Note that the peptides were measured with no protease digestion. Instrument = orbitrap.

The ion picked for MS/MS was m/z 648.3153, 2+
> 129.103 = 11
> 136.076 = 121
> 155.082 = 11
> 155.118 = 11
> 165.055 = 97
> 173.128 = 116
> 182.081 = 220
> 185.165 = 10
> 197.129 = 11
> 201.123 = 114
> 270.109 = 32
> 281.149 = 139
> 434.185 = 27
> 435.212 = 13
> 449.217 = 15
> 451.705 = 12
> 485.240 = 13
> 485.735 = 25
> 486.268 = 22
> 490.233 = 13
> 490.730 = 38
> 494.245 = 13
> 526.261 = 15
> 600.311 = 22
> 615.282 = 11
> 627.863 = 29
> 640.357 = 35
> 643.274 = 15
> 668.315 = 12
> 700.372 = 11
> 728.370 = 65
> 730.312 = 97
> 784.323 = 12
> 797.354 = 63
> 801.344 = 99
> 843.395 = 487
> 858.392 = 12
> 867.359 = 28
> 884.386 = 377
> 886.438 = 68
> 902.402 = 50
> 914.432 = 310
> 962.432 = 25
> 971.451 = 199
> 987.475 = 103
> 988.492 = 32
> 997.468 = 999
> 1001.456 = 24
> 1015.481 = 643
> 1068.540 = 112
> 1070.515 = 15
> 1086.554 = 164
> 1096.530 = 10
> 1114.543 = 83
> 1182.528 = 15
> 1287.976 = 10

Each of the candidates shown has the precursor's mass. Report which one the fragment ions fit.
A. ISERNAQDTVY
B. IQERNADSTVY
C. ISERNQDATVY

ISERNQDATVY, candidate C. Per candidate, the matched b and y ions number 9 for A, 6 for B and 11 for C.

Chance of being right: 99%
Peak annotations:
m/z 182.08: y1
m/z 281.15: y2
m/z 1182.53: y10
m/z 201.12: b2
m/z 486.27: b4
m/z 600.31: b5
m/z 728.37: b6
m/z 843.40: b7
m/z 914.43: b8
m/z 1015.48: b9
m/z 1114.54: b10
m/z 997.47: b9-H2O
m/z 1096.53: b10-H2O
m/z 173.13: a2
m/z 700.37: a6
m/z 886.44: a8
m/z 1086.55: a10
m/z 136.08: Imm-Y